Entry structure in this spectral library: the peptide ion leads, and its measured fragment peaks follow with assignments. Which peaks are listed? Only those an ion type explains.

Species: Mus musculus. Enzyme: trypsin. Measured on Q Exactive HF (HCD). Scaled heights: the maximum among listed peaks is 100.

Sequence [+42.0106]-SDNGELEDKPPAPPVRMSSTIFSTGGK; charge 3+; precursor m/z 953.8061
120.081 <6%> (immonium F)
129.102 <14%> (y1-H2O)
147.113 <9%> (y1)
261.156 <8%> (y3)
359.120 <6%> (b3)
362.202 <7%> (y4)
399.116 <6%> (b4-NH3)
416.143 <17%> (b4)
528.159 <8%> (b5-NH3)
545.185 <22%> (b5)
596.311 <6%> (y6)
658.265 <7%> (b6)
782.913 <17%> (y15^2+)
783.415 <20%> (y15^2+ iso1)
866.959 <9%> (y17^2+)
867.456 <14%> (y17^2+ iso1)
915.485 <75%> (y18^2+)
915.984 <100%> (y18^2+ iso1)
979.534 <15%> (y19^2+)
980.031 <20%> (y19^2+ iso1)
1037.049 <8%> (y20^2+)
1037.545 <16%> (y20^2+ iso1)
1101.573 <12%> (y21^2+)
1102.066 <18%> (y21^2+ iso1)
Match confidence: near certain, 99%